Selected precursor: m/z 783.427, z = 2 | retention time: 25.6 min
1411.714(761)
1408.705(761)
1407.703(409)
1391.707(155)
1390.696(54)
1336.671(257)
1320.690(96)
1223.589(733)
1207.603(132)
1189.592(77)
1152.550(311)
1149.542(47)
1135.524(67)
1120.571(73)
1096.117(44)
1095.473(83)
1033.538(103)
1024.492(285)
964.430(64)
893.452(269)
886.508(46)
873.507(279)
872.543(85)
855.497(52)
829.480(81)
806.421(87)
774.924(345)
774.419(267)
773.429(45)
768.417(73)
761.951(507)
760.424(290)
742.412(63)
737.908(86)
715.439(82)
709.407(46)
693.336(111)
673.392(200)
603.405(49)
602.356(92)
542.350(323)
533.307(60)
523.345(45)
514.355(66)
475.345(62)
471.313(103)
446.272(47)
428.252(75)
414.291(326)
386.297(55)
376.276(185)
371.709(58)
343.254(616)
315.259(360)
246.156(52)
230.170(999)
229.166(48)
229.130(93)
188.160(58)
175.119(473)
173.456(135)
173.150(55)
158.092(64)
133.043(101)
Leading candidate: (tmt)-LAQMSIC(cam)SSLAR (90%)
Monoisotopic mass: 1564.8268 Da
Explained intensity: 62%
Cleavages seen: 11 of 11
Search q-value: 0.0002
Neutral mass: 1564.839 Da
Residues the ladder does not order: none
Peak labels: 230.170 whole tag, 1223.589 y11, 343.254 b1, 175.119 y1, 315.259 a1, 774.924 precursor-H2O^2 13C, 414.291 b2, 542.350 b3, 1152.550 y10, 760.424 b5, 1024.492 y9, 873.507 b6, 893.452 y8, 774.419 precursor-H2O^2, 673.392 b4, 1207.603 b9, 693.336 y6, 1033.538 b7, 133.043 imm. C(cam), 1320.690 b10, 229.130 y2-NH3, 806.421 y7, 1189.592 b9-H2O, 1120.571 b8, 1135.524 y10-NH3, 514.355 a3, 158.092 y1-NH3, 742.412 b5-H2O, 533.307 y5, 386.297 a2, 855.497 b6-H2O, 246.156 y2, 446.272 y4

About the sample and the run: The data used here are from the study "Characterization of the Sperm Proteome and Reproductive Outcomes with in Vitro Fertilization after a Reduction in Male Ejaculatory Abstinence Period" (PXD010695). This one is from Homo sapiens. The sample: material: sperm from semen; clinical group: normal. Digested with trypsin. Setup: Orbitrap Fusion, HCD.